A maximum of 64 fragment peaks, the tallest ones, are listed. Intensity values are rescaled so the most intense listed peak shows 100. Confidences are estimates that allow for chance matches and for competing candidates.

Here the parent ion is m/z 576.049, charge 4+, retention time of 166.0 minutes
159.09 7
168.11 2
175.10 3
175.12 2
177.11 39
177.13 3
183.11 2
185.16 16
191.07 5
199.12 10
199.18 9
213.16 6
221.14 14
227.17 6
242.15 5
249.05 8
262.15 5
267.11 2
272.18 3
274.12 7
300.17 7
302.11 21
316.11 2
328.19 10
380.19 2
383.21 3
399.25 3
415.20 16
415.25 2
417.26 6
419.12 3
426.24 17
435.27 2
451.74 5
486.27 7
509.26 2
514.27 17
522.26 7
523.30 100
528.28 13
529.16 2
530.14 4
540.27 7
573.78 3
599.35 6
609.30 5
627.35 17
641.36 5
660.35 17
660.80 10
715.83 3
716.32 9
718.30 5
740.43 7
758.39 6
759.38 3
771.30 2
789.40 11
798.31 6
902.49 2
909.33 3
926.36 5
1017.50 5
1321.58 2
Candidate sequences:
1. LVDWIILQCAEDIEHPPPGR (99%)
Modifications: none | Molecular formula: C104H161N27O30S | Calculated mass: 2300.1623 Da | Explained intensity: 71% | Cleavages seen: 15 of 19 | Measured neutral mass: 2300.167 Da | Order taken from the database: L1-V2, L7-Q8, P17-G19
Fragment matches:
175.12,y1
426.24,y4
523.30,y5
262.15,y5++
660.35,y6
789.40,y7
902.49,y8
451.74,y8++
1017.50,y9
509.26,y9++
573.78,y10++
609.30,y11++
660.80,y12++
213.16,b2
328.19,b3
514.27,b4
627.35,b5
740.43,b6
715.83,y13-H2O++
716.32,y13-NH3++
185.16,a2
486.27,a4
599.35,a5
199.18,internal II-CO
227.17,internal II
242.15,internal LQ
267.11,internal EH
272.18,internal WI-CO
274.12,internal DW-CO
300.17,internal WI
302.11,internal DW
316.11,internal AED
380.19,internal IEH
415.20,internal DWI
419.12,internal CAED
528.28,internal DWII
159.09,Imm-W

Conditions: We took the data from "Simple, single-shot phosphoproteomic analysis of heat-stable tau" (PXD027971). The study's record names Macaca mulatta and Rattus norvegicus. Recorded for this sample: material: dorsolateral prefrontal cortex; time: 25.3 years of age; age group: aged; extract: heat-stable fraction, total lysate (unenriched). Digest: trypsin. MS used: Q Exactive.